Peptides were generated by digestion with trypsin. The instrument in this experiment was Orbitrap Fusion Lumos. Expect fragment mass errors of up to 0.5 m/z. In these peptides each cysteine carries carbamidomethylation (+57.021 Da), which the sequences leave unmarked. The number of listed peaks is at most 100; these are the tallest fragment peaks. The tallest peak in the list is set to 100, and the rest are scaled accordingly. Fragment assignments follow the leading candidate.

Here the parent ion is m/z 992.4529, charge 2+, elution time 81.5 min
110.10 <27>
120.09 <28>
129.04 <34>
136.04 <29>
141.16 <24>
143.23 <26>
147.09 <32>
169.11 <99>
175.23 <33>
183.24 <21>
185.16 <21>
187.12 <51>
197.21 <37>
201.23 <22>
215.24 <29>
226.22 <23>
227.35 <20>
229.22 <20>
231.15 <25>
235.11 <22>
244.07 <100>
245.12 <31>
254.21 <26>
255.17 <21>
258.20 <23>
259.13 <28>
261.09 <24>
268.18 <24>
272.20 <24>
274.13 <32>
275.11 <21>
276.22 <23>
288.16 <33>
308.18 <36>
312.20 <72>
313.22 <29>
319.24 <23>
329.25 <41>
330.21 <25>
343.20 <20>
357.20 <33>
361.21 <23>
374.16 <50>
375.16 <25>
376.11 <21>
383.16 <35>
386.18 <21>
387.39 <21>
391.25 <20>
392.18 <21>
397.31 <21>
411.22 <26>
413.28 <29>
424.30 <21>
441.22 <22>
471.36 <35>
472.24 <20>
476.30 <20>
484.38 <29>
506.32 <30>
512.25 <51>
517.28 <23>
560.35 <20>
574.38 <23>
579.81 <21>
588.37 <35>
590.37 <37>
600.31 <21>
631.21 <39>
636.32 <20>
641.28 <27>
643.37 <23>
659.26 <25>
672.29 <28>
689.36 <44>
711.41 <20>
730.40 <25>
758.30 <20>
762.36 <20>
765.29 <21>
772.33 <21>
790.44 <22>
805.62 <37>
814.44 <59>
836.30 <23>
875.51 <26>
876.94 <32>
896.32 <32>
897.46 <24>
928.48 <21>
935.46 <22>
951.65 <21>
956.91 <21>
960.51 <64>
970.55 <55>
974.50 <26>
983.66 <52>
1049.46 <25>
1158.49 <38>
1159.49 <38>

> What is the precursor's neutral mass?
(m/z − 1.00728) × 2 = 1982.891 Da.

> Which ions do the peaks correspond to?
y1 at 147.09, y2 at 276.22, y4 at 476.30, y5 at 590.37, y6 at 689.36, y7 at 836.30, y16^2 at 956.91, b2 at 169.11, b3 at 268.18, b4 at 383.16, b5 at 512.25, b6 at 659.26, y1-H2O at 129.04, y2-H2O at 258.20, y2-NH3 at 259.13, y6-NH3 at 672.29, b6-H2O at 641.28, a2 at 141.16, y8 or b8 at 935.46, y9 or b9 at 1049.46, precursor-H2O^2 at 983.66, immonium F at 120.09

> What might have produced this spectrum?
1. APVDEFFENVM[+15.9949]VNAEEK (prob. 99%)